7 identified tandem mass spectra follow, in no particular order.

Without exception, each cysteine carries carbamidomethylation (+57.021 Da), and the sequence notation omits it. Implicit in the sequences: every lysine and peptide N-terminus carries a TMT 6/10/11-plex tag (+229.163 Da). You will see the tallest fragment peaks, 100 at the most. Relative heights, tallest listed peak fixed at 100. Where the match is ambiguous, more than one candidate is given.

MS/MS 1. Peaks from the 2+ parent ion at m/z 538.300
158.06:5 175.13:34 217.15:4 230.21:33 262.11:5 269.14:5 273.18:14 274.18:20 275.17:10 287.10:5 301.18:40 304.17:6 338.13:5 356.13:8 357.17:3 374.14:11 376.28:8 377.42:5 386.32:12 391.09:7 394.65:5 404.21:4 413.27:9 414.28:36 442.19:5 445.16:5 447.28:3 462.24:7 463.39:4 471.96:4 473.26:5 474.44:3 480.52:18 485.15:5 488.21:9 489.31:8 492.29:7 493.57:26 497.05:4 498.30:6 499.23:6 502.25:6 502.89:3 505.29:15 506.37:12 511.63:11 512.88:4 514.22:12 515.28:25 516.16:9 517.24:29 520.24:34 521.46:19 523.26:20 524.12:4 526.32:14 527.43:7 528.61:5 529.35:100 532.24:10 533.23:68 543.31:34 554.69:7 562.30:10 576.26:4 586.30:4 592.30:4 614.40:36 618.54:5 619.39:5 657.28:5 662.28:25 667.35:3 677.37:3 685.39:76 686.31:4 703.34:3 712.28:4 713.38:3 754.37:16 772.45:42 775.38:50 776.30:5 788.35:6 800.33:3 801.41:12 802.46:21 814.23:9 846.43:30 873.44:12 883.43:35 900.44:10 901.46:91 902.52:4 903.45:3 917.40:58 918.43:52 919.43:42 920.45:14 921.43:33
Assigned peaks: {"y1 +R": 175.13, "y2 +E": 304.17, "y3 +S": 391.09, "y4 +A": 462.24, "y5 +A": 533.23, "y6 +E": 662.28, "y7 +L": 775.38, "b1 +A": 301.18, "b2 +L": 414.28, "b3 +E": 543.31, "b4 +A": 614.40, "b5 +A": 685.39, "b6 +S": 772.45, "b7 +E": 901.46, "y1-17": 158.06, "y2-17": 287.10, "y3-17": 374.14, "y4-17": 445.16, "b5-18": 667.35, "b6-18": 754.37, "b7-18": 883.43, "a1": 273.18, "a2": 386.32, "a7": 873.44, "a3 or y5-18": 515.28, "precursor-18^2": 529.35, "b5+i": 686.31, "y7+i": 776.30, "b7+i": 902.52}
Match: ALEAASER (confidence 99%)
Chemical formula: C42[13C]4H79N12[15N]O16 | Calculated monoisotopic mass: 1074.5872 Da | Backbone bonds with an ion: 7 of 7 | Protein match: Beta-ureidopropionase (Upb1, Q03248)

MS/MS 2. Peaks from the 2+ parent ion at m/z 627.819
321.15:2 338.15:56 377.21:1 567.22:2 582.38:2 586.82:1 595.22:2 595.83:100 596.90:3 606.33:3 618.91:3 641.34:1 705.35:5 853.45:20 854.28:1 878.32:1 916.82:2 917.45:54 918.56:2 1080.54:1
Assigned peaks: {"y2 +YR": 338.15, "b1 +M(ox)": 377.21, "b4 +AGT": 606.33, "b5 +V": 705.35, "b7 +PD": 917.45, "b8 +Y": 1080.54, "y2-17": 321.15, "precursor-18^2": 618.91, "b7+i": 918.56}
Match: M(ox)AGTVPDYR (confidence 99%)
Chemical formula: C51[13C]4H88N13[15N]O17S | Calculated monoisotopic mass: 1253.6277 Da | Backbone bonds with an ion: 5 of 8 | Protein match: Glycine N-acyltransferase-like protein (Glyatl1, B1H250)

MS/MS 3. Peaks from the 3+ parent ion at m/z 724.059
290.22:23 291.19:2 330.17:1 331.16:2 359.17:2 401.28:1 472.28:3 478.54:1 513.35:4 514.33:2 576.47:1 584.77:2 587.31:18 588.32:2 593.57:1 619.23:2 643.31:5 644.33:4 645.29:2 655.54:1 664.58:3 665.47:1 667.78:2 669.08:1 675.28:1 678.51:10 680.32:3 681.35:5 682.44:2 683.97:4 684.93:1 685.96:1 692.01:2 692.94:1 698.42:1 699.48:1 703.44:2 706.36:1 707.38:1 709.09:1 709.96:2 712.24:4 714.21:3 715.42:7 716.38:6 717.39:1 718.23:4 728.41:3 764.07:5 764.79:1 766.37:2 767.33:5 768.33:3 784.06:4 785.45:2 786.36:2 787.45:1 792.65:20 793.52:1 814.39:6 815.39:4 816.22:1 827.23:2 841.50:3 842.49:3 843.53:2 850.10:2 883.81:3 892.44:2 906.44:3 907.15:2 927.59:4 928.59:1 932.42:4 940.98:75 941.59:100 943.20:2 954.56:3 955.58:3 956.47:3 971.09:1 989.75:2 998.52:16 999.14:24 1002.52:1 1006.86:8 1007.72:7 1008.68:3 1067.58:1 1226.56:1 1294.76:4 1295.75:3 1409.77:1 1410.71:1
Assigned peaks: {"y2 +DR": 290.22, "y14^2": 792.65, "y16^2 +ID": 906.44, "b2 +EI": 472.28, "b3 +D": 587.31, "b4 +Q": 715.42, "b5 +V": 814.39, "b6 +I": 927.59, "b10^2": 678.51, "b15^2": 940.98, "b16^2 +D": 998.52, "y8-17": 954.56, "b3+i": 588.32, "b6+i": 928.59}
Match: EIDQVIGSQRVPTLDDR (confidence 99%)
Chemical formula: C89[13C]4H157N26[15N]O32 | Calculated monoisotopic mass: 2169.1593 Da | Backbone bonds with an ion: 9 of 16 | Protein match: Cytochrome P450 2B3 (Cyp2b3, P13107)

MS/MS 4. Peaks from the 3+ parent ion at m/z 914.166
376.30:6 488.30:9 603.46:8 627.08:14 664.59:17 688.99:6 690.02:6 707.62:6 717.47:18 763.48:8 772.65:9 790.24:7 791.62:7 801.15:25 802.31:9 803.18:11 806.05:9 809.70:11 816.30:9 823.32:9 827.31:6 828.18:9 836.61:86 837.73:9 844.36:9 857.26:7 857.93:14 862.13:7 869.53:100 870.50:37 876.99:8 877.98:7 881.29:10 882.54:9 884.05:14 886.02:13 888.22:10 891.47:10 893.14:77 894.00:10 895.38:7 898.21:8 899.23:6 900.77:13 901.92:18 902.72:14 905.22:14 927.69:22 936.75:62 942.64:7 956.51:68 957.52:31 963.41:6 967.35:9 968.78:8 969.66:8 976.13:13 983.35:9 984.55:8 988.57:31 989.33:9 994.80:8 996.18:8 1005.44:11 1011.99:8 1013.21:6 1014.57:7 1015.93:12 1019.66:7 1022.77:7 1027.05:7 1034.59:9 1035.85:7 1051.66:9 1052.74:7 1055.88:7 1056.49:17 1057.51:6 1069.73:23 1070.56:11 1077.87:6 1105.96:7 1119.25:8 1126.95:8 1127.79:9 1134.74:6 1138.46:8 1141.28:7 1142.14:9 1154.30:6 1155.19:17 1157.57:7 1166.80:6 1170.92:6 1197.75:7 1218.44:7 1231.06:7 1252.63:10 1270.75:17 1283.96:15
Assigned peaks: {"y4": 488.30, "y9": 869.53, "y10 +S": 956.51, "y11 +L": 1069.73, "y13 +GA": 1197.75, "y15^2 +SE": 707.62, "b5": 717.47, "b8 +PLE": 1056.49, "b9 +T": 1157.57, "b10 +L": 1270.75, "b14^2": 801.15, "b15^2 +A": 836.61, "b16^2 +L": 893.14, "b17^2 +S": 936.75, "b25^2": 1283.96, "y11-18": 1051.66, "b16-18^2": 884.05, "b18-18^2": 976.13, "y8 or b13^2": 772.65, "b7 or b17-18^2": 927.69, "y9+i": 870.50, "y10+i": 957.52, "b8+i": 1057.51, "y11+i": 1070.56}
Match: VTASEPLETLGSEGALSPGGVASLLR (confidence 90%)
Chemical formula: C116[13C]4H203N30[15N]O41 | Calculated monoisotopic mass: 2739.4857 Da | Backbone bonds with an ion: 12 of 25

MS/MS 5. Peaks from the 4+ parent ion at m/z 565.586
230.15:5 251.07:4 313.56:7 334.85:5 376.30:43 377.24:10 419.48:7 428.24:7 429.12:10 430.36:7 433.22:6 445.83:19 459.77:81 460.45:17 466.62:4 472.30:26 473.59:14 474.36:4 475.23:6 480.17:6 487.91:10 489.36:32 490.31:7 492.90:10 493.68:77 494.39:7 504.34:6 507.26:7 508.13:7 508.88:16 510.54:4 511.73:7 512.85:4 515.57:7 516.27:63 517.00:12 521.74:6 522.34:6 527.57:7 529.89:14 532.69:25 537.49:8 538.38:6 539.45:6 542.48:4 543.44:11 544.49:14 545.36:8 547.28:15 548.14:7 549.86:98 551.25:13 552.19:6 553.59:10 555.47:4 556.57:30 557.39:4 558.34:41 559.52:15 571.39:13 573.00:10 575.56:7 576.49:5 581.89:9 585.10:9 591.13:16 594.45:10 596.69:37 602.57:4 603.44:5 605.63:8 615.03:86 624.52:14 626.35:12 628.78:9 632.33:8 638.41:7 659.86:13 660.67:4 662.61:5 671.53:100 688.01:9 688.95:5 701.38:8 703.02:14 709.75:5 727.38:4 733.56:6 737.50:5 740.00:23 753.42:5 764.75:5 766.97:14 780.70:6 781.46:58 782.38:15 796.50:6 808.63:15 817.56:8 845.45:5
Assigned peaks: {"y1 +K": 376.30, "y2 +L": 489.36, "y3 +H": 626.35, "y4 +T": 727.38, "y6^2 +EQ": 492.90, "y7^2 +M": 558.34, "y8^2 +L": 615.03, "y9^2 +L": 671.53, "y10^2 +H": 740.00, "y10^3": 493.68, "y13^3 +VPL": 596.69, "b2 +IE": 472.30, "b3 +V": 571.39, "b5 +PL": 781.46, "b6^2 +H": 459.77, "b7^2 +L": 516.27, "b8^2 +L": 573.00, "b10^2 +ME": 703.02, "b11^2 +Q": 766.97, "b12^2 +T": 817.56, "b12-18^2": 808.63, "a3": 543.44, "y1+i": 377.24, "y2+i": 490.31, "b5+i": 782.38}
Match: IEVPLHLLMEQTHLK (confidence 99%)
Chemical formula: C98[13C]8H177N23[15N]2O26S | Calculated monoisotopic mass: 2258.3226 Da | Backbone bonds with an ion: 12 of 14 | Protein match: Heat shock protein 105 kDa (Hsph1, Q66HA8)

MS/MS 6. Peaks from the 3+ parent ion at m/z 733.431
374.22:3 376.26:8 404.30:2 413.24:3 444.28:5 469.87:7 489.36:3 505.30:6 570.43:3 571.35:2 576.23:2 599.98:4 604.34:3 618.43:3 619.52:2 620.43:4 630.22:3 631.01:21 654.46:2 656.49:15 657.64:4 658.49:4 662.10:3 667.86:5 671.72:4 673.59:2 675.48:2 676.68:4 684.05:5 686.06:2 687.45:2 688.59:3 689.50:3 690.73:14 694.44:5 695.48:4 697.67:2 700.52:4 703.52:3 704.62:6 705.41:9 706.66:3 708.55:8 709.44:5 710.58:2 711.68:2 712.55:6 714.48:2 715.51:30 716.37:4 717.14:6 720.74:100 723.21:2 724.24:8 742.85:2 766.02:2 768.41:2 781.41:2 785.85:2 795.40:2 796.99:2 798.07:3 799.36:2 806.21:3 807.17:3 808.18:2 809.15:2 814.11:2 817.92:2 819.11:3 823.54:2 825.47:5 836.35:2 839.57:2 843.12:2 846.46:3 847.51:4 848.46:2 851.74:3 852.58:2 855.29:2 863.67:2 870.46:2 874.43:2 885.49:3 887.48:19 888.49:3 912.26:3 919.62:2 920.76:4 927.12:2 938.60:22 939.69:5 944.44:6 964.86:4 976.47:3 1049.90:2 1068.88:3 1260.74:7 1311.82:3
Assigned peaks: {"y1 +K": 376.26, "y2 +E": 505.30, "y3 +V": 604.34, "y4 +A": 675.48, "y6 +PD": 887.48, "y9 +PYL": 1260.74, "y9^2": 631.01, "b6": 825.47, "b7 +I": 938.60, "b10 +PYL": 1311.82, "b10^2": 656.49, "b11^2 +P": 705.41, "b5-18": 694.44, "y6+i": 888.49, "b7+i": 939.69}
Match: LPQGSLIPYLPDAVEK (confidence 99%)
Chemical formula: C97[13C]8H170N20[15N]2O28 | Calculated monoisotopic mass: 2197.2764 Da | Backbone bonds with an ion: 8 of 15

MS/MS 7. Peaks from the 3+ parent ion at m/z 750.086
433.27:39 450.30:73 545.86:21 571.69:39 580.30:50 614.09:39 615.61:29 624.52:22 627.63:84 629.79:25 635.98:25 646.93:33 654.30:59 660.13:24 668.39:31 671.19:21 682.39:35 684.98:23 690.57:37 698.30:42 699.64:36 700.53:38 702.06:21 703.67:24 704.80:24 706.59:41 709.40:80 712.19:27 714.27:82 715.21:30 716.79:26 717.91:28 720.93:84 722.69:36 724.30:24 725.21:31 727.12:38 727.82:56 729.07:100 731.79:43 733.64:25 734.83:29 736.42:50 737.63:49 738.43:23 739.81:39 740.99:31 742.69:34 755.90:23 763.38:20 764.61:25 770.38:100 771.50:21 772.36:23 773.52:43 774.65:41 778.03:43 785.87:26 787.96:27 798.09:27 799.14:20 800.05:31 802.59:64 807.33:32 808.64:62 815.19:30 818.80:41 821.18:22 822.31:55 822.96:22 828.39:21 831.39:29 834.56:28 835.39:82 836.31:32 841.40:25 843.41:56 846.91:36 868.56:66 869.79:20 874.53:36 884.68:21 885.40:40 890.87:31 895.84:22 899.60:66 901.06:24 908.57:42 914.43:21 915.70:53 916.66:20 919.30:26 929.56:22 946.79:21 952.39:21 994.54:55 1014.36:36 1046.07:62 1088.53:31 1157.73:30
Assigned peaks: {"y2 +GK": 433.27, "y3 +F": 580.30, "y4 +E": 709.40, "y5 +V": 808.64, "y6 +W": 994.54, "b6": 899.60, "b10^2": 720.93, "b11^2 +V": 770.38, "b13^2 +EF": 908.57}
Match: RLDGIDQNLWVEFGK (confidence 99%)
Chemical formula: C97[13C]8H164N24[15N]2O28 | Calculated monoisotopic mass: 2247.2417 Da | Backbone bonds with an ion: 6 of 14

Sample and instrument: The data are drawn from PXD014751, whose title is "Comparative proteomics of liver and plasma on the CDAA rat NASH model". The origin of the sample is Rattus norvegicus. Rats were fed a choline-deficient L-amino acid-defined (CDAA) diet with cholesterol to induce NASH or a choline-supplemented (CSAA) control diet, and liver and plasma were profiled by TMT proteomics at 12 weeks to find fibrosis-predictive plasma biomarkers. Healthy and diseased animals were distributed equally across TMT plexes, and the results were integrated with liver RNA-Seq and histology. Sample conditions: strain: Han Wistar (RjHan:WI); time: 12 weeks on diet; diet: CDAA and CSAA animals mixed in one TMT plex. Proteolysis: trypsin. Data were collected with CID fragmentation on Orbitrap Fusion Lumos. Fragment masses are of low resolution, good to about 0.5 m/z.